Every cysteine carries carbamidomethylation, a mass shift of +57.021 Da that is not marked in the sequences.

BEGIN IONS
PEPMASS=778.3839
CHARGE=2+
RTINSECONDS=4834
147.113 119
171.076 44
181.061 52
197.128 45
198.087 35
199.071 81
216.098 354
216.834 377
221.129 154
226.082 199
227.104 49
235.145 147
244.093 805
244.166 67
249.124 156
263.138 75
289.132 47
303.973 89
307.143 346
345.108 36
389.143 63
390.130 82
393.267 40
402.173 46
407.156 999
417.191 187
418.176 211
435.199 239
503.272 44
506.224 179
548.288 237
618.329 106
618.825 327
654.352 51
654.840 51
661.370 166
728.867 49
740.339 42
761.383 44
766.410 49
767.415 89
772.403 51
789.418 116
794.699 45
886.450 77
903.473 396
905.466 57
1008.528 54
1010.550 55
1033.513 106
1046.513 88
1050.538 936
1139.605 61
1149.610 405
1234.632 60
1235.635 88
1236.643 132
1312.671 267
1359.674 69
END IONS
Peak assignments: 147.113 is y1+; 216.098 is a2+; 226.082 is b2-H2O+; 235.145 is int. YV-CO; 244.093 is b2+; 263.138 is int. YV; 289.132 is y2-H2O+; 307.143 is y2+; 389.143 is b3-H2O+; 390.130 is b3-NH3+; 407.156 is b3+; 417.191 is y3-H2O+; 418.176 is y3-NH3+; 435.199 is y3+; 506.224 is b4+; 548.288 is y4+; 661.370 is y5+; 772.403 is y6-NH3+; 886.450 is y7-NH3+; 903.473 is y7+; 1033.513 is y8-NH3+; 1050.538 is y8+; 1149.610 is y9+; 1312.671 is y10+
Proposed sequence: NEYVFNQLLQCK
Probability: 0.99
Not ruled out: n/a
Calculated monoisotopic mass: 1554.7501 Da
Intensity explained: 69%
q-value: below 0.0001
Observed mass: 1554.753 Da
Order not fixed by the main ion series: N1-E2, N6-Q7

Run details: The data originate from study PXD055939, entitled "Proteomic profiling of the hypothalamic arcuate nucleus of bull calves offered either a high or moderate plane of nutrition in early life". Sample source (organism): Bos taurus. Tissue homogenised with beads, protein extracted and digested with the PreOmics iST kit; peptides in 3% acetonitrile/0.1% formic acid analysed by label-free nanoLC-MS/MS on an M-Class UPLC coupled to a Q Exactive HF-X; MaxQuant/Andromeda search. Sample conditions: material: hypothalamic arcuate nucleus. Proteins were proteolysed with trypsin. Fragmentation: HCD.